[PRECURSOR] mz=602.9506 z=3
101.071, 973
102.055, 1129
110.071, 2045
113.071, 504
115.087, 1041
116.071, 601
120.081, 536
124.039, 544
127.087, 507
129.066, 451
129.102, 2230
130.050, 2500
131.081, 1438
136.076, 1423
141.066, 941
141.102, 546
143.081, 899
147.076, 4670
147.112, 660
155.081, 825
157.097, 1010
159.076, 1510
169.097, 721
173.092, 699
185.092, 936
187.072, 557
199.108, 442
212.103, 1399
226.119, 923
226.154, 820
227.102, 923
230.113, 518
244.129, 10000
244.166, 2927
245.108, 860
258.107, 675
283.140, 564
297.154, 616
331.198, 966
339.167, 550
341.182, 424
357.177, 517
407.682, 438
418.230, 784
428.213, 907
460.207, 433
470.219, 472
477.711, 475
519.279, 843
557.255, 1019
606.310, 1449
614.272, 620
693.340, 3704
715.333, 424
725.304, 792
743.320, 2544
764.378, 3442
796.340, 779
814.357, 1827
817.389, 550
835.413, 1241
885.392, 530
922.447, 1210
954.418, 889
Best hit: SPTAAEGEAASAASSTSSPK
Confidence: very high, 99%
Modifications: none
Chemical formula: C72H119N21O33
Theoretical neutral mass: 1805.8279 Da
Share of listed intensity explained: 62%
Bond coverage: 17 of 19
Measured neutral mass: 1805.830 Da
What each peak is:
147.112	y1
244.166	y2
331.198	y3
418.230	y4
519.279	y5
606.310	y6
693.340	y7
764.378	y8
835.413	y9
922.447	y10
185.092	b2
357.177	b4
428.213	b5
557.255	b6
614.272	b7
743.320	b8
814.357	b9
885.392	b10
129.102	y1-H2O
226.154	y2-H2O
339.167	b4-H2O
725.304	b8-H2O
796.340	b9-H2O
954.418	b11-H2O
157.097	a2
212.103	internal AAS-H2O
226.119	internal TAA-H2O
230.113	internal AAS
244.129	internal TAA
258.107	internal AEG
341.182	internal PTAA
102.055	imm E

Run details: Sample species: Homo sapiens. Recorded for this sample: strain: EBV-transformed B-lymphoblastoid cell line; material: cells; medium: RPMI with 10% fetal calf serum; extract: HLA-DQ bound peptides, anti-DQ affinity purification and acid elution; method: nano-LC C18, Q Exactive data-dependent acquisition, positive mode. Fragmentation technique: HCD.